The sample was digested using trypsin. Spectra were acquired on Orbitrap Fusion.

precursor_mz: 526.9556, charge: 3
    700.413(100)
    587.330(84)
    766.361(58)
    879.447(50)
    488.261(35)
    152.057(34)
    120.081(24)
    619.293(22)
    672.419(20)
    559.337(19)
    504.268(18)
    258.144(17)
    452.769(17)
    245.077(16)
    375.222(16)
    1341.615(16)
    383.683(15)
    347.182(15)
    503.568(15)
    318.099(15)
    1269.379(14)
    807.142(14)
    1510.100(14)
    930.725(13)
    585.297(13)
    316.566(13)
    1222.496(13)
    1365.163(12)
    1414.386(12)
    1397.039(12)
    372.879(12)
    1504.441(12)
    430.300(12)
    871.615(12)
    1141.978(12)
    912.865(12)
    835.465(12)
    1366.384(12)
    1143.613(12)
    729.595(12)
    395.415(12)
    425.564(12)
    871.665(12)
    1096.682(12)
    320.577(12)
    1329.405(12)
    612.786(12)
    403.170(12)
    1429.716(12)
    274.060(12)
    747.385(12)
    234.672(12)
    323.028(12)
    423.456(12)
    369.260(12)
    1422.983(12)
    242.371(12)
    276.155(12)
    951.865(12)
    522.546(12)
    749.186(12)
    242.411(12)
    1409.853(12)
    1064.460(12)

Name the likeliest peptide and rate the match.
RPYAVILFDEVEK
ID confidence: confident, 99%
Competing matches: -

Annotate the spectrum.
700.413,b6
587.330,b5
766.361,y6
879.447,y7
488.261,b4
120.081,immonium F
619.293,y5
672.419,a6
559.337,a5
504.268,y4
258.144,y2-H2O
375.222,y3
383.683,y6++
276.155,y2